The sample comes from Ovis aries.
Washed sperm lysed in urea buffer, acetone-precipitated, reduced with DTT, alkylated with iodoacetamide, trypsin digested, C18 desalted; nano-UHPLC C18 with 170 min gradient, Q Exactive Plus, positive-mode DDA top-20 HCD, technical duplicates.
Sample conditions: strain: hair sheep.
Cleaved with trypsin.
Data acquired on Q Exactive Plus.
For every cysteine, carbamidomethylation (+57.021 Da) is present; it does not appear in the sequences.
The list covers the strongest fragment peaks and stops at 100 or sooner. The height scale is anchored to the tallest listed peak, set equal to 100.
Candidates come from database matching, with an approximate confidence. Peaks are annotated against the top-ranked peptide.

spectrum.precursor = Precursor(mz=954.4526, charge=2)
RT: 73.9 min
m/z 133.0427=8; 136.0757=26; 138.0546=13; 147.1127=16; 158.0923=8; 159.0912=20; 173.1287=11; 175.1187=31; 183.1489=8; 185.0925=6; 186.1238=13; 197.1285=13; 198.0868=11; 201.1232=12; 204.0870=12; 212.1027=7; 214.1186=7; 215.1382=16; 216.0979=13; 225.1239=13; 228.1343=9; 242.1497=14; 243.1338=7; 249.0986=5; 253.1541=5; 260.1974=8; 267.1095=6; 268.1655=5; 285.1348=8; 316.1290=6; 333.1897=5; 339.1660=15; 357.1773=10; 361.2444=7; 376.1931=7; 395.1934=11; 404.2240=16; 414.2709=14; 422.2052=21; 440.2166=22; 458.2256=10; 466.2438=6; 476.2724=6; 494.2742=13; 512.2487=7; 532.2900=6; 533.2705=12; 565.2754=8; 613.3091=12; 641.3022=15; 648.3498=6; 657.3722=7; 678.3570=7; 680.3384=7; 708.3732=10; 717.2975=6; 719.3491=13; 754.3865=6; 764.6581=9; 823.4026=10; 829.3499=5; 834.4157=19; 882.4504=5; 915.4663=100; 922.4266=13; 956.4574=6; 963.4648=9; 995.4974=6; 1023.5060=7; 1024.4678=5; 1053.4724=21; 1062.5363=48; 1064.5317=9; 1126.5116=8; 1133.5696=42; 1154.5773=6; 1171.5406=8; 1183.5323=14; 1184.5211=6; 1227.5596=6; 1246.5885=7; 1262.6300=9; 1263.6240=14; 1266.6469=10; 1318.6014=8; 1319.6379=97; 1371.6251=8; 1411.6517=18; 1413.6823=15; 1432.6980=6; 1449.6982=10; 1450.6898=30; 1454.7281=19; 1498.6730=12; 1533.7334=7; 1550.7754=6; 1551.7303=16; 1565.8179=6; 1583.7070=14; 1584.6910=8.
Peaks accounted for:
y(1) +R: 175.12
y(3) +AS: 333.19
y(4) +A: 404.22
y(5) +E: 533.27
y(6) +W: 719.35
y(8) +PV: 915.47
y(9) +F: 1062.54
y(10) +A: 1133.57
y(11) +E: 1262.63
y(12) +G: 1319.64
y(13) +M: 1450.69
y(14) +T: 1551.73
b(2) +EL: 243.13
b(3) +N: 357.18
b(4) +T: 458.23
y(1)-NH3: 158.09
y(14)-H2O: 1533.73
b(2)-H2O: 225.12
b(3)-H2O: 339.17
b(4)-H2O: 440.22
b(8)-NH3: 829.35
b(11)-H2O: 1171.54
a(2): 215.14
internal PV: 197.13
internal NT-H2O: 198.09
internal NT: 216.10
internal LN: 228.13
internal WE: 316.13
internal PVWE: 512.25
immonium W: 159.09
y(11) M+1: 1263.62
Rank 1: ELNTMGEAFPVWEAASR (99%)
Modified residues: none
Theoretical neutral mass: 1906.8883 Da
Mass error: +1.2 ppm
Backbone bonds with an ion: 13 of 16
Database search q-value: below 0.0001
Observed mass: 1906.891 Da
Order not shown by the fragments: E1-L2, P10-V11, A15-S16